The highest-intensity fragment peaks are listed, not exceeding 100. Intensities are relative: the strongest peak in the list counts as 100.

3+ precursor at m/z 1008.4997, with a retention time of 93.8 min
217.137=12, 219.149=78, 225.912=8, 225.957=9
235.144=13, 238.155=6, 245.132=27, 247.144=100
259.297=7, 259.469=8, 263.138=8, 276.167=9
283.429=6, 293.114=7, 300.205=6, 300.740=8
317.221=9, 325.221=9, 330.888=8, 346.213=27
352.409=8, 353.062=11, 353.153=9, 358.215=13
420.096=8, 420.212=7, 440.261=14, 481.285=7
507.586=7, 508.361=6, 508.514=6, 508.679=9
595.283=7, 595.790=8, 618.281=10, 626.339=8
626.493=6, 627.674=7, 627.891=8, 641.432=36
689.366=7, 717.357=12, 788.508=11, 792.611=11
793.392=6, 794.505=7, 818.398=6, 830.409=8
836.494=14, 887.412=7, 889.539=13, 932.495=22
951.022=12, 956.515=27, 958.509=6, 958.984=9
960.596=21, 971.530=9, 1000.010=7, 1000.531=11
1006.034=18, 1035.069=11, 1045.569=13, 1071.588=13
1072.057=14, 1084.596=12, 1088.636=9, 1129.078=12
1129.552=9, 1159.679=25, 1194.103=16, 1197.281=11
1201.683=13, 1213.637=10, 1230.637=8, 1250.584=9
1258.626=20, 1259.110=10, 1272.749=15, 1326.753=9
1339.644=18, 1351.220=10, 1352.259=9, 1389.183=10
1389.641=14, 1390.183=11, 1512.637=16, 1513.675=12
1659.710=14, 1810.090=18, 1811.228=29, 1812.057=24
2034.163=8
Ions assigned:
- 317.221: y3 +GLK
- 641.432: y6 +PVK
- 788.508: y7 +F
- 889.539: y8 +T
- 960.596: y9 +A
- 1088.636: y10 +Q
- 1159.679: y11 +A
- 1272.749: y12 +L
- 932.495: y17 2+
- 1006.034: y18 2+ +F
- 1129.078: y20 2+ +DM
- 1339.644: y23 2+ +YEE
- 1389.183: y24 2+ +V
- 247.144: b2 +FV
- 346.213: b3 +V
- 627.891: y12-H2O 2+
- 219.149: a2
- 325.221: int. PVK
Possible sequences:
  FVVYEEDMFSDQNFLAQATFPVKGLK	very high, 99%
Modified residues: none
Elemental formula: C141H207N31O41S
Theoretical neutral mass: 3022.4786 Da
Intensity explained: 36%
Bonds covered: 13 of 25
From protein: 1-phosphatidylinositol 4,5-bisphosphate phosphodiesterase gamma-1 (PLCG1, P19174)
Organism: Homo sapiens
Neutral mass: 3022.477 Da

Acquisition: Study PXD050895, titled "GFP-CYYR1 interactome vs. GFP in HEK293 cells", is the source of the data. Origin (species): Homo sapiens. Recorded for this sample: strain: HEK293; material: cell lysate; extract: GFP-Trap affinity pull-down. Proteolytic enzyme: trypsin. Setup: Q Exactive HF-X, HCD.